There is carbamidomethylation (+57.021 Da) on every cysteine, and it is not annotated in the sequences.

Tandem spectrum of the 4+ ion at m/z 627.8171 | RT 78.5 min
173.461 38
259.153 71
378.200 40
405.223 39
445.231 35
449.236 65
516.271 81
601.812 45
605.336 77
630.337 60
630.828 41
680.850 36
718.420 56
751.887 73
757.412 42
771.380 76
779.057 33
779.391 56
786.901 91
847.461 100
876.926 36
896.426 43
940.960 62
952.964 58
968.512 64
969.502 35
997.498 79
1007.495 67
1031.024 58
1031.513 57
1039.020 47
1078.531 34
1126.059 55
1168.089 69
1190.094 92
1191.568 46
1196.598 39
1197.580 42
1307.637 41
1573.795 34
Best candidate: TGTTARLECAATGHPNPQIAWQK
Match confidence: very high
Protein: Leucine-rich repeats and immunoglobulin-like domains protein 1 (Lrig1, P70193); Residues: 614-636; Precursor neutral mass: 2507.239 Da
Annotated peaks:
173.461 38 ?
259.153 71 z2
378.200 40 c4
405.223 39 ?
445.231 35 z3
449.236 65 c5
516.271 81 z4
601.812 45 z10 2+
605.336 77 c6
630.337 60 ?
630.828 41 ?
680.850 36 z12 2+
718.420 56 c7
751.887 73 z14 2+
757.412 42 z6
771.380 76 c15 2+
779.057 33 ?
779.391 56 ?
786.901 91 ?
847.461 100 c8
876.926 36 c17 2+
896.426 43 z16 2+
940.960 62 c18 2+
952.964 58 z17 2+
968.512 64 z8
969.502 35 ?
997.498 79 c19 2+
1007.495 67 c9
1031.024 58 z18 2+
1031.513 57 ?
1039.020 47 ?
1078.531 34 c10
1126.059 55 c21 2+
1168.089 69 ?
1190.094 92 c22 2+
1191.568 46 ?
1196.598 39 ?
1197.580 42 ?
1307.637 41 c13
1573.795 34 ?

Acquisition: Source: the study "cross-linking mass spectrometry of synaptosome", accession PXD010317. Sample origin: Mus musculus. Conditions of this sample: run type: fraction series; strain: C57BL/6; material: cerebellum; extract: synaptosome fraction; treatment: DSSO cross-linking; fraction: SCX fraction 18. Digestion protease: trypsin. Acquisition details: instrument LTQ Orbitrap Elite, fragmentation ETD.